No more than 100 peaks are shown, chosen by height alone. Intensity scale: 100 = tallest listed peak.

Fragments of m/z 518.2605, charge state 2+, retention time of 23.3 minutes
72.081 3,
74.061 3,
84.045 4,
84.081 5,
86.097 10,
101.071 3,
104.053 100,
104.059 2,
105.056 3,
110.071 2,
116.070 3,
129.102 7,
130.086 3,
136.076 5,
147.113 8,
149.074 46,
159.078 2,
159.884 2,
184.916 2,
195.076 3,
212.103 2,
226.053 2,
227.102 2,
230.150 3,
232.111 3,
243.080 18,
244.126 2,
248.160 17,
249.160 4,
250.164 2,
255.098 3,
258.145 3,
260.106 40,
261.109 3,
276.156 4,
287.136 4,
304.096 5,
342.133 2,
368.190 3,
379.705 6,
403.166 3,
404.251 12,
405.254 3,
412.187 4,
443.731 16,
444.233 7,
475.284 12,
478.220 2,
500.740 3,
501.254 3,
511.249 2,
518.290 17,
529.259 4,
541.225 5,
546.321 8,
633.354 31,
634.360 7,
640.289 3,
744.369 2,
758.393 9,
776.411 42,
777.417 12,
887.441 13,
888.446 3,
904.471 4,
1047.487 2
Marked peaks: 72.081 is imm(V) | 74.061 is imm(T) | 84.045 is imm(Q-NH3) | 84.081 is imm(K-NH3) | 101.071 is imm(Q) | 104.053 is imm(M) | 105.056 is imm(M) 13C | 129.102 is y1-H2O+ | 130.086 is y1-NH3+ | 147.113 is y1+ | 159.078 is internal SA | 230.150 is y2-H2O+ | 232.111 is a2+ | 243.080 is b2-NH3+ | 248.160 is y2+ | 258.145 is internal GVT | 260.106 is b2+ | 261.109 is b2+ 13C | 287.136 is internal SAAG | 379.705 is y8-H2O++ | 403.166 is b3+ | 404.251 is y4+ | 405.254 is y4+ 13C | 443.731 is y9-H2O++ | 444.233 is y9-H2O++ 13C | 475.284 is y5+ | 546.321 is y6+ | 633.354 is y7+ | 634.360 is y7+ 13C | 758.393 is y8-H2O+ | 776.411 is y8+ | 777.417 is y8+ 13C | 887.441 is y9-NH3+ | 888.446 is y9-NH3+ 13C | 904.471 is y9+
Putative IDs:
1. MQE[Methyl]SAAGVTK: strong, 90%
Elemental formula: C42H74N12O16S
Error: -0.2 ppm
Explained intensity: 73%
Neutral mass: 1034.506 Da

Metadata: Taxonomy: Maribacter sp. MAR_2009_72. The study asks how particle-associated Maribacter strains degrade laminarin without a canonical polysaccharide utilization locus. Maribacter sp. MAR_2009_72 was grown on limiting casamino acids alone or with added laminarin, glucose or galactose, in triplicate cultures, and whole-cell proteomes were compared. Conditions of this sample: strain: MAR_2009_72 (DSM 29384); material: cells; medium: HaHa_100V with 0.3 g/L casamino acids; treatment: galactose; dose: 2 g/L; time: harvest at OD600 0.25. Proteins were proteolysed with trypsin. Data were collected with HCD fragmentation on Q Exactive HF.